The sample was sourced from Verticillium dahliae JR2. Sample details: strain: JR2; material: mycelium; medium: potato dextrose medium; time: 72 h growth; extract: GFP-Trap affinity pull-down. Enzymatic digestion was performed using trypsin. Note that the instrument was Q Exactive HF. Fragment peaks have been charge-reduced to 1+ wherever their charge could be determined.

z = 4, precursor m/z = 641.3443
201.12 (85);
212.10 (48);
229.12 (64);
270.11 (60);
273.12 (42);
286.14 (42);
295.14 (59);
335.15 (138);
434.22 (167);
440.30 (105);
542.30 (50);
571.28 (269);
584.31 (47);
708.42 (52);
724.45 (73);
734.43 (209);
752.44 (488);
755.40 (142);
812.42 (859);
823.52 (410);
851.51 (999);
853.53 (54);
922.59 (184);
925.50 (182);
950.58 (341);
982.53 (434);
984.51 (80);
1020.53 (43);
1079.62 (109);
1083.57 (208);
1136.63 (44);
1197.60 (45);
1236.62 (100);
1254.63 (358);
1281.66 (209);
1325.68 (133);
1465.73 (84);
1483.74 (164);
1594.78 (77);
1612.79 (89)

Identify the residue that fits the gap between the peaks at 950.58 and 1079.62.
The residue matching the gap of 129.04 is glutamate (E), residue mass 129.04.

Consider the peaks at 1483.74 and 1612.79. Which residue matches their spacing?
Gap 129.05: glutamate (E), residue mass 129.04.

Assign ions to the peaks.
201.12	int(TV)
212.10	int(PGG)
229.12	int(VE)
273.12	int(GNT)
286.14	y4(2+)
335.15	y2
434.22	y3
440.30	b4
542.30	y10(2+)
571.28	y4
734.43	b8-H2O
752.44	b8
755.40	y6
812.42	y7
823.52	a9
851.51	b9
925.50	y8
950.58	b10
982.53	y9
1079.62	b11
1083.57	y10
1136.63	b12
1197.60	y11
1236.62	y12-H2O
1254.63	y12
1325.68	y13
1465.73	y15-H2O
1483.74	y15
1594.78	y16-H2O
1612.79	y16

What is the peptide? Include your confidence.
GLLRPGGTVVEGTAGNTGIGLAHVC[Carbamidomethyl]R, almost certain

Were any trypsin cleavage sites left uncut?
It has none.

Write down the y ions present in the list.
y2, y3, y4, y6, y7, y8, y9, y10, y11, y12, y13, y15 and y16.

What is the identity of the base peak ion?
mz=851.51; ion=b9; description=the first 9 residues (GLLRPGGTV), charge 1+

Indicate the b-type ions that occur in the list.
b4, b8, b9, b10, b11 and b12.